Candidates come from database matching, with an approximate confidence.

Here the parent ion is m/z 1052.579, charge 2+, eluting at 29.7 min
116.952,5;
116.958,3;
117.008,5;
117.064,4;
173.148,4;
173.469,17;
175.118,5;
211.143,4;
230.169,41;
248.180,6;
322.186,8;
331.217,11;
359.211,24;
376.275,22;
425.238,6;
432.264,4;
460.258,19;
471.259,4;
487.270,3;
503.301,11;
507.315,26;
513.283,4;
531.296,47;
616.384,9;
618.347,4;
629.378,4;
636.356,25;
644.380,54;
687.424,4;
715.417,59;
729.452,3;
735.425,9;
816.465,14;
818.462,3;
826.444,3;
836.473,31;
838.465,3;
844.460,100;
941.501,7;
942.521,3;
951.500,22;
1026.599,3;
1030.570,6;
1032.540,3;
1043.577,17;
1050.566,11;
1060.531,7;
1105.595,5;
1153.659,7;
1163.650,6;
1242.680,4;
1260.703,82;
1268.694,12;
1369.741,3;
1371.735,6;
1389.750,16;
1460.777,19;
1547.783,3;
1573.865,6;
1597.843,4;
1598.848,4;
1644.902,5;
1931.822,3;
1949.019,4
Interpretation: [TMT6plex]-ETALAEPLVDTVEMK[TMT6plex], near certain, 99%
Modifications: a TMT 6/10/11-plex tag on the N-terminus and a TMT 6/10/11-plex tag on K15; Formula: C87[13C]8H160N18[15N]2O30S; Intensity explained: 86%; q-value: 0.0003; From protein: type I protein arginine methyltransferase (CTHT_0052770, G0SDS0); Location: 230-244; Organism: Chaetomium thermophilum
Peak annotations: y1 +K[TMT6plex] 376.275, y2 +M 507.315, y3 +E 636.356, y4 +V 735.425, y5 +T 836.473, y6 +D 951.500, y7 +V 1050.566, y8 +L 1163.650, y9 +P 1260.703, y10 +E 1389.750, y11 +A 1460.777, y12 +L 1573.865, y13 +A 1644.902, b1 +[TMT6plex]-E 359.211, b2 +T 460.258, b3 +A 531.296, b4 +L 644.380, b5 +A 715.417, b6 +E 844.460, b9 +PLV 1153.659, b10 +D 1268.694, b11 +T 1369.741, b13 +VE 1597.843, y3-H2O 618.347, y5-H2O 818.462, y10-H2O 1371.735, b3-H2O 513.283, b6-H2O 826.444, a1 331.217, a2 432.264, a3 503.301, a4 616.384, a5 687.424, a6 816.465, prec-H2O^2+ 1043.577, int. PL 211.143, int. PLVD 425.238, whole tag 230.169, b13 isotope 1598.848

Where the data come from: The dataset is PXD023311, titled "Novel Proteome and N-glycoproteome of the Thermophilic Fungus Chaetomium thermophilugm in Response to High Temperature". The material is from Thermochaetoides thermophila. Conditions of this sample: strain: CGMCC 3.17990; material: mycelium; medium: CCM medium; time: 3 days growth; temperature: 30, 50 and 55 °C mixed in one TMT set; fraction: 7. Enzyme used for proteolysis: trypsin. Acquisition details: instrument Q Exactive Plus, fragmentation HCD.